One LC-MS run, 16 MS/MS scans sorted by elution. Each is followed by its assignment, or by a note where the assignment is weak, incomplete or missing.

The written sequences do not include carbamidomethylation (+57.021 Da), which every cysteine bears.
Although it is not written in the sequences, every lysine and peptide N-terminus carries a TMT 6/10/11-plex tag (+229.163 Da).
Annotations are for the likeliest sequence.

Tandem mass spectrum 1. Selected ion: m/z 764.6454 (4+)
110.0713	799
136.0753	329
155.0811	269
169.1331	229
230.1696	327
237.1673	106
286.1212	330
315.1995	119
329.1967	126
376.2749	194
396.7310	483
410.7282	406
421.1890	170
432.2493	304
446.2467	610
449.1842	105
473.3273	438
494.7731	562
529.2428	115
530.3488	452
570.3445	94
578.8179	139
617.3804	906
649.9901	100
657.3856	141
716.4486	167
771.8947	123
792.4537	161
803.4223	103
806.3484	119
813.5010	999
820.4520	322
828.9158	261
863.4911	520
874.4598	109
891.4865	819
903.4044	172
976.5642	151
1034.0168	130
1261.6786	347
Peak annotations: 376.27 y1 +K; 473.33 y2 +P; 237.17 y2^2; 530.35 y3 +G; 617.38 y4 +S; 716.45 y5 +V; 813.50 y6 +P; 976.56 y7 +Y; 1261.68 y10 +PGM; 1034.02 y18^2; 657.39 b4; 329.20 b4^2; 820.45 b5 +Y; 410.73 b5^2; 891.49 b6 +A; 446.25 b6^2; 494.77 b7^2 +P; 578.82 b9^2 +PA; 771.89 b13^2; 828.92 b14^2 +N; 649.99 b17^3 +HPG; 803.42 b5-NH3; 874.46 b6-NH3; 792.45 a5; 863.49 a6; 155.08 internal PG; 286.12 internal PGM; 449.18 internal PGMY; 110.07 immonium H; 136.08 immonium Y; 230.17 cleaved tag
Best match: REAAYAPPASGNQNHPGMYPVSGPK with an M+1 precursor
Certainty: very strong
Modifications: only the fixed ones; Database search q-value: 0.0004; Taxon: Mus musculus

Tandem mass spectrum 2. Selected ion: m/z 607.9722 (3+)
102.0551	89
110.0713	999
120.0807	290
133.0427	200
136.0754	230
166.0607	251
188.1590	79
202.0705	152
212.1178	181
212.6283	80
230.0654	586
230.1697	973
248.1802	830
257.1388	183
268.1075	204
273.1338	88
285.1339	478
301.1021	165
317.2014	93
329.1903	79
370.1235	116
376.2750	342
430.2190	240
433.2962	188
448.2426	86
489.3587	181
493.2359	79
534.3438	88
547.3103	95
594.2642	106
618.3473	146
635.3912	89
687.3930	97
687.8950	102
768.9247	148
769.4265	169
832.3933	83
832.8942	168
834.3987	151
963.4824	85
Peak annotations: 376.28 y1 +K; 433.30 y2 +G; 534.34 y3 +T; 635.39 y4 +T; 430.22 y6^2 +SD(+21.98); 317.20 b1 +S; 448.24 b2 +M; 547.31 b3 +V; 618.35 b4 +A; 963.48 b7 +VMD; 230.17 cleaved tag
Best match: SMVAVMDSDTTGK and a sodium ion in place of a proton (+21.982 Da), position not fixed by the fragments
Certainty: strong
Taxon: Mus musculus

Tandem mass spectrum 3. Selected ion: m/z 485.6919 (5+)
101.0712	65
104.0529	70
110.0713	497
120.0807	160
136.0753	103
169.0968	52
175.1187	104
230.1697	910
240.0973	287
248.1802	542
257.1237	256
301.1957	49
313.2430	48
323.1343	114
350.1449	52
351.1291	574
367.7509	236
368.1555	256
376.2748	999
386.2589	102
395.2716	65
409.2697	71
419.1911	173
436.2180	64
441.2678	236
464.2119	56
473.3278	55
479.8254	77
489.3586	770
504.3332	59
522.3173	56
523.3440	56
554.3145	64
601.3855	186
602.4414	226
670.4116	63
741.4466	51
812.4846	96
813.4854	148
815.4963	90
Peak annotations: 376.27 y1 +K; 504.33 y2 +Q; 601.39 y3 +P; 301.20 y3^2; 479.83 y4^2 +K; 367.75 b2^2 +FK; 441.27 b3^2 +M(+15.99); 554.31 b5^2 +PE; 101.07 immonium Q; 104.05 immonium M; 120.08 immonium F; 230.17 cleaved tag
Best match: FKM(+15.99)PEMNIKPQK with an M+1 precursor
Certainty: strong
Modifications: oxidation on M3; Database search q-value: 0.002; Taxon: Mus musculus

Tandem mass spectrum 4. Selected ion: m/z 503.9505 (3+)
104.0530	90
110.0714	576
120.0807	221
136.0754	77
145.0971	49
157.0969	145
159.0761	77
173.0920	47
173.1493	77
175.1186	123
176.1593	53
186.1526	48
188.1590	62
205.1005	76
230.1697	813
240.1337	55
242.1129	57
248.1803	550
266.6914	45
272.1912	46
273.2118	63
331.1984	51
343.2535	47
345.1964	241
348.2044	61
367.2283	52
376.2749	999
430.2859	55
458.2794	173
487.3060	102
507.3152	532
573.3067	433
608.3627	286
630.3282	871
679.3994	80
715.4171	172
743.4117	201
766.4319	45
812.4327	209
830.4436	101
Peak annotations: 376.27 y1 +K; 507.32 y2 +M; 608.36 y3 +T; 679.40 y4 +A; 766.43 y5 +S; 345.20 b1 +D; 458.28 b2 +I; 573.31 b3 +D; 630.33 b4 +G; 743.41 b5 +L; 830.44 b6 +S; 331.20 y4-H2O^2; 812.43 b6-H2O; 430.29 a2; 715.42 a5; 145.10 internal AT-CO; 159.08 internal SA; 173.09 internal AT; 104.05 immonium M; 230.17 cleaved tag
Best match: DIDGLSATMK with an M+1 precursor
Certainty: very strong
Modifications: only the fixed ones; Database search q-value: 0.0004; Taxon: Mus musculus

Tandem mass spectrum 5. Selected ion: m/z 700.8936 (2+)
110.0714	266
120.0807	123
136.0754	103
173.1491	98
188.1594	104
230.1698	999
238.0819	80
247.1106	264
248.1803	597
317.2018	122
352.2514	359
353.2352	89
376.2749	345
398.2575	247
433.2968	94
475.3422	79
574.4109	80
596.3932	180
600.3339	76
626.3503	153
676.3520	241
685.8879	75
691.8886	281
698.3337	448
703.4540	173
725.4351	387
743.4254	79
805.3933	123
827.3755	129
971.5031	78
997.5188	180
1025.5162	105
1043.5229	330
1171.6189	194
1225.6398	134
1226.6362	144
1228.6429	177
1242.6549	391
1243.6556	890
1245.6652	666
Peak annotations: 376.27 y1 +K; 475.34 y2 +V; 574.41 y3 +V; 703.45 y4 +E; 971.50 y6 +MD(+21.98); 317.20 b1 +S; 698.33 b4 +LMD(+21.98); 827.38 b5 +E; 1025.52 b7 +VV; 997.52 a7; 691.89 precursor-H2O^2; 230.17 cleaved tag
Best match: SLMDEVVK with a sodium ion in place of a proton (+21.982 Da); the site is not settled
Certainty: strong
Taxon: Mus musculus

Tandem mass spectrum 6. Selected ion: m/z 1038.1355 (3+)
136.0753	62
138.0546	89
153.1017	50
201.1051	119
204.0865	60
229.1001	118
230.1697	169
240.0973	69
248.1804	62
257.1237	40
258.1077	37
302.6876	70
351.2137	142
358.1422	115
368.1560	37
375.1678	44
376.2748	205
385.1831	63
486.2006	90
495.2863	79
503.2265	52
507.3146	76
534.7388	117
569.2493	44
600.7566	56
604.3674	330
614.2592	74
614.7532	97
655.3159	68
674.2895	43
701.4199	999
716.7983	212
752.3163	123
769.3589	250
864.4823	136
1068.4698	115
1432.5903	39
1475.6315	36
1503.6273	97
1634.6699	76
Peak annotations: 376.27 y1 +K; 507.31 y2 +M; 604.37 y3 +P; 302.69 y3^2; 701.42 y4 +P; 351.21 y4^2; 864.48 y5 +Y; 495.29 b3 +AGH; 655.32 b4 +C; 769.36 b5 +N; 385.18 b5^2; 1068.47 b8 +PSD; 534.74 b8^2; 614.75 b9^2 +C; 1432.59 b11 +FG; 716.80 b11^2; 1503.63 b12 +A; 752.32 b12^2; 1634.67 b13 +M; 1475.63 a12; 201.11 internal MP-CO; 229.10 internal MP; 240.10 internal EQ-H2O; 257.12 internal QQ; 258.11 internal EQ; 358.14 internal PME; 486.20 internal PMEQ; 614.26 internal PMEQQ; 136.08 immonium Y; 230.17 cleaved tag
Best match: AGHCNPSDCFGAMPMEQQYPPMK with an M+1 precursor
Certainty: strong
Modifications: only the fixed ones; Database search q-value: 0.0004; Taxon: Mus musculus

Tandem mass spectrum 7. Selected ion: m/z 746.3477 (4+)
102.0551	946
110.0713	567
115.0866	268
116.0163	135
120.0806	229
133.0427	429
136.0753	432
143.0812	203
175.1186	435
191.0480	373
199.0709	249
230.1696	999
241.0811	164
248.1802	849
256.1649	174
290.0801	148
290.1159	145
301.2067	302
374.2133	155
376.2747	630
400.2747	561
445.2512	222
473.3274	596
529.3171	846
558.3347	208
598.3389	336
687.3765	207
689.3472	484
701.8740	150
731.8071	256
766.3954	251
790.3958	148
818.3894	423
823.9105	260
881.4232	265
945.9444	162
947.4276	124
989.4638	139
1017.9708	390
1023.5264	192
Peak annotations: 175.12 y1 +R; 374.21 y3 +AQ; 445.25 y4 +A; 558.33 y5 +L; 687.38 y6 +E; 701.87 y12^2; 766.40 y13^2 +E; 823.91 y14^2 +D; 881.42 y15^2 +D; 945.94 y16^2 +E; 989.46 y17^2 +S; 1017.97 y18^2 +G; 301.21 b1 +A; 400.27 b2 +V; 529.32 b3 +E; 689.35 b4 +C; 818.39 b5 +E; 947.43 b6 +E; 790.40 a5; 256.16 internal LAA; 102.06 immonium E; 133.04 immonium C(cam); 230.17 cleaved tag
Best match: AVECEEGSEDDESLREMVELAAQR with an M+1 precursor
Certainty: very strong
Modifications: only the fixed ones; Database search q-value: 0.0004; Taxon: Mus musculus

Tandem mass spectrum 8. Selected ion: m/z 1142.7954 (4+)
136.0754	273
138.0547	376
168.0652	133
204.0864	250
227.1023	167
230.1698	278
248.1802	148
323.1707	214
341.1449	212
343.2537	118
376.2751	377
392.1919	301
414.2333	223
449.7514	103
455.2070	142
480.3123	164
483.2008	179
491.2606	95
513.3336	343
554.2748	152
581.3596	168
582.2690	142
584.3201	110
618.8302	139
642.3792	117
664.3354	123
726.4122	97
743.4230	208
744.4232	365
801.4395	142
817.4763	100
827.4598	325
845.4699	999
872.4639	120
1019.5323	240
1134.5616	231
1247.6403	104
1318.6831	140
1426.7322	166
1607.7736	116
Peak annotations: 376.28 y1 +K; 513.33 y2 +H; 642.38 y3 +E; 743.42 y4 +T; 872.46 y5 +E; 1019.53 y6 +F; 1134.56 y7 +D; 1247.64 y8 +L; 1318.68 y9 +A; 1607.77 y12 +SSD; 343.25 b1 +L; 480.31 b2 +H; 581.36 b3 +T; 744.42 b4 +Y; 845.47 b5 +T; 584.32 b8^2 +PPQ; 664.34 b9^2 +C; 1426.73 b10 +V; 726.41 b4-H2O; 827.46 b5-H2O; 414.23 b5-H2O^2; 817.48 a5; 227.10 internal PE; 323.17 internal PPQ; 341.14 internal PEN; 483.20 internal PPQC; 582.27 internal PPQCV; 136.08 immonium Y; 230.17 cleaved tag
Best match: LHTYTPPQCVPENTGYTYALSSSYSSDALDFETEHK with an M+1 precursor
Certainty: strong
Modifications: only the fixed ones; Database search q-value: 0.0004; Taxon: Mus musculus

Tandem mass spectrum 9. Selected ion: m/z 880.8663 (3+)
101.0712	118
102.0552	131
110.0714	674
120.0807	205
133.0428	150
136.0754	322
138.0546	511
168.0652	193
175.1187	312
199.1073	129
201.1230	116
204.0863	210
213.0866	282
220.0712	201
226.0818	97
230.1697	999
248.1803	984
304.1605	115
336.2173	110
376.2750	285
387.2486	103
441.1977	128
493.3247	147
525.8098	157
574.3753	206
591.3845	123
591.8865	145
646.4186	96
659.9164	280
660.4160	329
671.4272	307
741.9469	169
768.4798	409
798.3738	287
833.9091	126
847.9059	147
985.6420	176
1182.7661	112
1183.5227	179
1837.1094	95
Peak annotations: 376.28 y1 +K; 574.38 y3 +PT; 671.43 y4 +P; 336.22 y4^2; 768.48 y5 +P; 387.25 b3^2 +KAD; 985.64 b5 +VI; 493.32 b5^2; 591.38 b7^2 +PV; 659.92 b8^2 +H; 110.07 immonium H; 136.08 immonium Y; 230.17 cleaved tag; 591.89 b7^2 M+1; 660.42 b8^2 M+1
Best match: KADVIPVHYYLIPPPTK with an M+2 precursor
Certainty: very strong
Modifications: only the fixed ones; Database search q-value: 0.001

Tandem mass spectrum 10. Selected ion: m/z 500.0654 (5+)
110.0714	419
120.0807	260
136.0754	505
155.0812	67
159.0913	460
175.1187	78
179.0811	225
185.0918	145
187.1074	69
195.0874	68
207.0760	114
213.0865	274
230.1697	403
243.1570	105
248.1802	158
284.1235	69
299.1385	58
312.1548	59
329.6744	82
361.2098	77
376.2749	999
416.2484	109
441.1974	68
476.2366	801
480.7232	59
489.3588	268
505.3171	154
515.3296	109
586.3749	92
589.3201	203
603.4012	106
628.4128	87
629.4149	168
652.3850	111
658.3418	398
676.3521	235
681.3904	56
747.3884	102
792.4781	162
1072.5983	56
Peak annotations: 376.27 y1 +K; 489.36 y2 +L; 603.40 y3 +N; 1072.60 y7; 361.21 b1 +M; 476.24 b2 +D; 589.32 b3 +I; 676.35 b4 +S; 747.39 b5 +A; 586.37 y3-NH3; 658.34 b4-H2O; 155.08 internal GP; 185.09 internal PD-CO; 195.09 internal HG; 213.09 internal PD; 284.12 internal APD; 312.15 internal PDV; 441.20 internal PDVE; 110.07 immonium H; 159.09 immonium W; 230.17 cleaved tag
Best match: MDISAPDVEVHGPEWNLK with an M+1 precursor
Certainty: very strong
Modifications: only the fixed ones; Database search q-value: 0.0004; Taxon: Mus musculus

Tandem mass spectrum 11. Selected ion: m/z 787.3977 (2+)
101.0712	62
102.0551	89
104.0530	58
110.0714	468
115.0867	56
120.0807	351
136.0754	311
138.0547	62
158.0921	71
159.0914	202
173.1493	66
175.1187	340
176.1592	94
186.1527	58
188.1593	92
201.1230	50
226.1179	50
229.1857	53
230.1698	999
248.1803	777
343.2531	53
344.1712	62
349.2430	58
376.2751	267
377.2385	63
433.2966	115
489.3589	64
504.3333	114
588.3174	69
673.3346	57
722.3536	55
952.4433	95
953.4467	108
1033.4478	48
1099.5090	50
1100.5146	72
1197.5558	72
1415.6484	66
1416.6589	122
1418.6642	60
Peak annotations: 175.12 y1 +R; 377.24 b1 +F; 722.35 b4 +SEE; 952.44 b6 +TE; 1099.51 b7 +F; 158.09 y1-NH3; 344.17 y2-NH3; 349.24 a1; 102.06 immonium E; 120.08 immonium F; 159.09 immonium W; 230.17 cleaved tag; 953.45 b6 M+1; 1100.51 b7 M+1
Best match: FSEETEFLWR with an M+1 precursor
Certainty: very strong
Modifications: only the fixed ones; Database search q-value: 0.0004; Taxon: Mus musculus

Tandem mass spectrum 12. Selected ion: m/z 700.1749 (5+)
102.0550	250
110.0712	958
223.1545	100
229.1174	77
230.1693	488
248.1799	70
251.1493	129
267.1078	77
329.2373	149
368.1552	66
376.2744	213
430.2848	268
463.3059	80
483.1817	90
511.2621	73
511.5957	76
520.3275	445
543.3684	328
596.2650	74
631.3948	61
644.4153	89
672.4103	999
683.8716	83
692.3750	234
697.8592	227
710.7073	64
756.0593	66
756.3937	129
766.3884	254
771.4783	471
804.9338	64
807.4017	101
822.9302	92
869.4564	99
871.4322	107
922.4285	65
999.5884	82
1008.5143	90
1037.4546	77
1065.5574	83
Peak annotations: 376.27 y1 +K; 463.31 y2 +S; 520.33 y3 +G; 692.38 y5 +GD; 807.40 y6 +D; 922.43 y7 +D; 1037.45 y8 +D; 697.86 y9^2 +K; 766.39 y10^2 +H; 511.26 y10^3; 822.93 y11^2 +L; 1008.51 y14^2 +EEL; 756.06 y16^3 +HL; 329.24 b1 +V; 430.28 b2 +T; 543.37 b3 +L; 672.41 b4 +E; 771.48 b5 +V; 999.59 b7 +ID; 683.87 b10^2 +TEH; 804.93 b12^2 +LE; 869.46 b13^2 +E; 223.15 y2-H2O^2; 644.42 a4; 229.12 internal EV; 251.15 internal HL; 267.11 internal EH; 368.16 internal TEH; 483.18 internal DTEH; 102.06 immonium E; 110.07 immonium H; 230.17 cleaved tag; 511.60 y10^3 M+1; 756.39 y16^3 M+1
Best match: VTLEVIDTEHLEELLHKDDDGDGSK with an M+2 precursor
Certainty: very strong
Modifications: only the fixed ones; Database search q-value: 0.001; Taxon: Mus musculus

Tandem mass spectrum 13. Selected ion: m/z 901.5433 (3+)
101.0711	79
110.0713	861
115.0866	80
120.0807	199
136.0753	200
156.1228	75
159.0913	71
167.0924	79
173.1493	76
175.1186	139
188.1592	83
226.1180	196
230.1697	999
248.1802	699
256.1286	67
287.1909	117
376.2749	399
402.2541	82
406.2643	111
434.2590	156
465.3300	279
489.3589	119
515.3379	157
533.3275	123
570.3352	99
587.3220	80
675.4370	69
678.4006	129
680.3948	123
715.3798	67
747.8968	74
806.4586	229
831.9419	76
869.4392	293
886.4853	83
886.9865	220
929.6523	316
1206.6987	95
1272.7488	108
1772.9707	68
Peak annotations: 376.27 y1 +K; 929.65 y4 +PVK; 465.33 y4^2; 287.19 b1 +G; 434.26 b2 +F; 533.33 b3 +V; 680.39 b4 +F; 886.49 b11^2; 406.26 a2; 120.08 immonium F; 230.17 cleaved tag; 886.99 b11^2 M+1
Best match: GFVFITFKEEDPVKK with an M+2 precursor
Certainty: strong
Modifications: only the fixed ones; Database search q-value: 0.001; Taxon: Mus musculus

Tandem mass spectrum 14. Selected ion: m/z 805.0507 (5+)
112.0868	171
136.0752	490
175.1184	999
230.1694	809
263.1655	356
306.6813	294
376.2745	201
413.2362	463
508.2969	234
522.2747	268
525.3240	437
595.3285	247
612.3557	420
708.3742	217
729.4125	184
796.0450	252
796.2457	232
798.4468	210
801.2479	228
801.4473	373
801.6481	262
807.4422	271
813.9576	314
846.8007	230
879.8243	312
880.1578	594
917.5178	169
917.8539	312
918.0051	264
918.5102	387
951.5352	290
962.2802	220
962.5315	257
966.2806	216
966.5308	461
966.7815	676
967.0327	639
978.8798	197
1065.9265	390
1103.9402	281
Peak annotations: 175.12 y1 +R; 525.32 y4 +PPR; 263.17 y4^2; 612.36 y5 +S; 306.68 y5^2; 413.24 y7^2 +NV; 918.01 y17^2; 798.45 y22^3; 522.27 b2 +YE; 708.37 b4 +VS; 807.44 b5 +V; 813.96 b10^2; 846.80 b19^3; 879.82 b20^3 +V; 917.52 b21^3 +I; 508.30 y4-NH3; 595.33 y5-NH3; 801.25 precursor-NH3^5; 112.09 immonium R-NH3; 136.08 immonium Y; 230.17 cleaved tag; 801.45 precursor-NH3^5 M+1; 801.65 precursor-NH3^5 M+2; 880.16 b20^3 M+1; 917.85 b21^3 M+1; 918.51 y17^2 M+1
Best match: YEVSVYALKDTLTSRPAQGVITTLENVSPPRR with an M+2 precursor
Certainty: strong
Modifications: only the fixed ones; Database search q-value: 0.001; Taxon: Mus musculus

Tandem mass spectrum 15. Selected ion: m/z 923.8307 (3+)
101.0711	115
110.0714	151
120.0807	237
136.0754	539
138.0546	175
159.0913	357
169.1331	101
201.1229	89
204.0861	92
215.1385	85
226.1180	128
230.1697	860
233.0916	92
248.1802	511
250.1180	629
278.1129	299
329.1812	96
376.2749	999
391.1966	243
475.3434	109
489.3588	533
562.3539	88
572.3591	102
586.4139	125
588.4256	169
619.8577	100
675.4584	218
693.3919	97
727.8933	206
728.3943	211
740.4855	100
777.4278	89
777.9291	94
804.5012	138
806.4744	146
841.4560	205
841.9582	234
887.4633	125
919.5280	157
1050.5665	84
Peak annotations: 376.27 y1 +K; 562.35 y2 +W; 806.47 y4 +PF; 101.07 immonium Q; 120.08 immonium F; 159.09 immonium W; 230.17 cleaved tag
Best match: VTLDATGNEGSWLFIQPFWK with an M+2 precursor
Certainty: weak
Runners-up: VTLDATGN(+0.98)EGSWLFIQPFWK with an M+1 precursor - very weak

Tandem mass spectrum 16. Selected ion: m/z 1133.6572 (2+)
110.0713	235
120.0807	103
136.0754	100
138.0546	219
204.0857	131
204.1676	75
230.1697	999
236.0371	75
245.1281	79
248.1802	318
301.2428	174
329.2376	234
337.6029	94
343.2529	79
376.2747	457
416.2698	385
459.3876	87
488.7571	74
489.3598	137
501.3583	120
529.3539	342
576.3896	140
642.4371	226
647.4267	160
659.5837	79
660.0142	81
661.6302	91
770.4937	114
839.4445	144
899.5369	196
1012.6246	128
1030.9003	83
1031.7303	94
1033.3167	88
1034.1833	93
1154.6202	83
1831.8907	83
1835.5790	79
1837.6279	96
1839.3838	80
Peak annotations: 376.27 y1 +K; 489.36 y2 +L; 576.39 y3 +S; 647.43 y4 +A; 1154.62 y8; 329.24 b1 +V; 416.27 b2 +S; 529.35 b3 +I; 642.44 b4 +I; 770.49 b5 +Q; 899.54 b6 +E; 1012.62 b7 +L; 301.24 a1; 501.36 a3; 136.08 immonium Y; 230.17 cleaved tag
Best match: VSIIQELVTNYEASLK with an M+1 precursor
Certainty: very strong
Modifications: only the fixed ones; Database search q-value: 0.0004; Taxon: Mus musculus

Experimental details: Organism(s): Mus musculus. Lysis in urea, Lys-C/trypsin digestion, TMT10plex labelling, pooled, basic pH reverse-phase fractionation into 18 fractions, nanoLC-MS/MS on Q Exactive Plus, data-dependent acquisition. Protease: trypsin. The experiment used HCD for fragmentation.